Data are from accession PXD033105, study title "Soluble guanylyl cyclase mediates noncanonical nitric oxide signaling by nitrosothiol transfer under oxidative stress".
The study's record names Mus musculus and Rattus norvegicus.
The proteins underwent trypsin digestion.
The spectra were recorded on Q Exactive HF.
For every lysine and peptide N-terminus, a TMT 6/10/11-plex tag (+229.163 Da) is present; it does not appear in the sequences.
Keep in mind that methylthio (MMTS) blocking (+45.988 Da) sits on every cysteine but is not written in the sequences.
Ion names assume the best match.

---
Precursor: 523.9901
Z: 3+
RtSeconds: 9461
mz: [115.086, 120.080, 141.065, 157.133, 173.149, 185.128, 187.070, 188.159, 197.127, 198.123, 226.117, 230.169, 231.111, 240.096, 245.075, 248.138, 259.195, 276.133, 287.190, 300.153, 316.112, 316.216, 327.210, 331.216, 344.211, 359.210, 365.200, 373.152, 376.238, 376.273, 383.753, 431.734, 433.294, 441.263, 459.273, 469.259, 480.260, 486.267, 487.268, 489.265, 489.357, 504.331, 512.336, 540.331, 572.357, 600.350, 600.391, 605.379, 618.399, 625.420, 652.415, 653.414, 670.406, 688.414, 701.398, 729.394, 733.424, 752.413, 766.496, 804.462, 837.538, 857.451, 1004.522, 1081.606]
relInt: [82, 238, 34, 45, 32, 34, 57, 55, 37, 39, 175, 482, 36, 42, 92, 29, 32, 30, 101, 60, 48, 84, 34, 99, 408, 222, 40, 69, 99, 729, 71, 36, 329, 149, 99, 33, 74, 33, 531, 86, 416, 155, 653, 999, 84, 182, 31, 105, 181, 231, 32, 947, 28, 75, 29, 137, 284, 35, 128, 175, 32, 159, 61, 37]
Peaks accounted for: int(LA-CO) at 157.133, int(LA) at 185.128, int(AD) at 187.070, int(PV) at 197.127, cleaved tag at 230.169, int(DE) at 245.075, a1 at 259.195, b1 at 287.190, int(LAD) at 300.153, int(ADE) at 316.112, a2 at 316.216, b2 at 344.211, y1 at 376.273, b3 at 441.263, y6++ at 459.273, y2 at 489.357, a4 at 512.336, b4 at 540.331, y3-H2O at 600.391, y3 at 618.399, a5 at 625.420, b5 at 653.414, y4 at 733.424, b6 at 766.496, y5 at 804.462, b7 at 837.538, b9 at 1081.606
Proposed peptide: GGPVILADEIK [confident]
Mass error: -3.7 ppm
Explained intensity: 64%
Cleavages seen: 10 of 10
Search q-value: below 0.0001
Residues whose order the peaks leave open: none
Probable co-eluting peptide: EQIEQFIPQM[Oxidation]TAGK (4+), giving y2 at 433.294, b2 at 487.268, y3 at 504.331, b3 at 600.350, y4 at 605.379, b4 at 729.394, y5 at 752.413, b5 at 857.451, b6 at 1004.522